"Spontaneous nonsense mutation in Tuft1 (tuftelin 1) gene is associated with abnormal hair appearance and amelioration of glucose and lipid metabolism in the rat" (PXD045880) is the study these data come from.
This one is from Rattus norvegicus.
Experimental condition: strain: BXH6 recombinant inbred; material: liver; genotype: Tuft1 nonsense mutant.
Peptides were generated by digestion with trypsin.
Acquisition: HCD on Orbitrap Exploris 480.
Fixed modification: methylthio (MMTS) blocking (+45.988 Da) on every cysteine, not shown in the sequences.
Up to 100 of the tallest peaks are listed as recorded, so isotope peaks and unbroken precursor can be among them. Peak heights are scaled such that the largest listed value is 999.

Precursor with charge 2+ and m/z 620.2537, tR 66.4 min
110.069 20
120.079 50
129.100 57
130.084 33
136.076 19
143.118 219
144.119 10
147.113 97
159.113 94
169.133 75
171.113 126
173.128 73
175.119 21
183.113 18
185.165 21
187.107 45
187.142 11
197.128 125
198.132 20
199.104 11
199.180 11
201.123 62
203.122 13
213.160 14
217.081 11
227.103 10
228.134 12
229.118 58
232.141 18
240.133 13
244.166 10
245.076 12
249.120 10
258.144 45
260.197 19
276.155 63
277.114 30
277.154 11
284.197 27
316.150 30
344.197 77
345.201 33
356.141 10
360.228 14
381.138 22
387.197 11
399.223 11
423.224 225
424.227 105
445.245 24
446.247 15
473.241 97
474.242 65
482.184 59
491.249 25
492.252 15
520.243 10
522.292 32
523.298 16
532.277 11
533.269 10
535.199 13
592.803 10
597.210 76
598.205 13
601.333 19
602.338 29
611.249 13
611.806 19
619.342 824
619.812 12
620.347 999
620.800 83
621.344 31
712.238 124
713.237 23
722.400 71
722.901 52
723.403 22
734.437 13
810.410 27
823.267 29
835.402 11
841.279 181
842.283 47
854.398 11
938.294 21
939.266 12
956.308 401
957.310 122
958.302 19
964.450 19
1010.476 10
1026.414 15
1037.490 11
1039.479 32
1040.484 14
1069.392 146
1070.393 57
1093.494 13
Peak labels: [(175.119, "y1 +R"), (232.141, "y2 +G"), (381.138, "y3 +C"), (482.184, "y4 +T"), (597.210, "y5 +D"), (712.238, "y6 +D"), (841.279, "y7 +E"), (956.308, "y8 +D"), (1069.392, "y9 +L"), (535.199, "y9 2+"), (171.113, "b2 +GL"), (284.197, "b3 +L"), (399.223, "b4 +D"), (823.267, "y7-H2O"), (938.294, "y8-H2O"), (143.118, "a2"), (611.249, "prec-H2O 2+"), (201.123, "internal LD-CO"), (217.081, "internal DT"), (229.118, "internal LD"), (245.076, "internal DE"), (713.237, "y6 isotope"), (842.283, "y7 isotope"), (957.310, "y8 isotope"), (1070.393, "y9 isotope")]
Candidate peptides:
  GLLDEDDTCGR 0.99
Modifications: only the fixed ones
Formula: C47H78N14O21S2
Theoretical neutral mass: 1238.4907 Da
Intensity explained: 31%
Cleavages seen: 9 of 10
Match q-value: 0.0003
Organism: Rattus norvegicus
Stretches of unproven order: G1-L2